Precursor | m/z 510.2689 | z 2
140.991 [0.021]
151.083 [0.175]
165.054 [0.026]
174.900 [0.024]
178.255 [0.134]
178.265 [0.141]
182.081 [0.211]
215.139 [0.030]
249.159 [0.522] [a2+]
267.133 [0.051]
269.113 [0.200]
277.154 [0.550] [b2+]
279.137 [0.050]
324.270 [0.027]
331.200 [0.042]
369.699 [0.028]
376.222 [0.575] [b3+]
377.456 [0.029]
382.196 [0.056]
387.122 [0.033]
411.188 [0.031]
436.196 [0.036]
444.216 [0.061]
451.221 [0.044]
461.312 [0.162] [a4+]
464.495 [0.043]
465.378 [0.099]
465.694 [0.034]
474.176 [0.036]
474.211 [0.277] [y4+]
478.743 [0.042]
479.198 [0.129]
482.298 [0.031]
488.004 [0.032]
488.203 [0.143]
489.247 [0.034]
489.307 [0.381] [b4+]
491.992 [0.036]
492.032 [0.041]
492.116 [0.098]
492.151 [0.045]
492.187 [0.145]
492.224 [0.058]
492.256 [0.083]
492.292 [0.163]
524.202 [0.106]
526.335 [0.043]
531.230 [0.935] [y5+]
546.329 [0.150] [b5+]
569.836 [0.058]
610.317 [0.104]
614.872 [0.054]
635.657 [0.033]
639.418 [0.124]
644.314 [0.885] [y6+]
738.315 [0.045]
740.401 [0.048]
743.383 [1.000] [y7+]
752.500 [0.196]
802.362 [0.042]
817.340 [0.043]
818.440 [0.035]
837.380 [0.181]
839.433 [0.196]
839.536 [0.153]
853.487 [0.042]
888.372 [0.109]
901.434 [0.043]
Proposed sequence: LYVIGGNHF [0.99]
Formula: C49H70N12O12
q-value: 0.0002
Observed mass: 1018.523 Da
Residues the ladder does not order: L1-Y2, G6-F9
Likely also present: KVANIILSY, 2+, precursor 510.81. Ions: y1+ 182.081, y2+ 269.113, y3+ 382.196, b5+ 526.335, b6+ 639.418, b7+ 752.500, b8+ 839.536

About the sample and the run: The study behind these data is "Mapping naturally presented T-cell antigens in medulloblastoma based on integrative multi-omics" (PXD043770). The sample comes from Homo sapiens. Sample details: material: brain tumor tissue; clinical group: medulloblastoma; extract: HLA class I immunoprecipitation (W6/32). Which protease was used? None; the peptides were measured undigested. Instrument: Orbitrap Fusion Lumos, CID.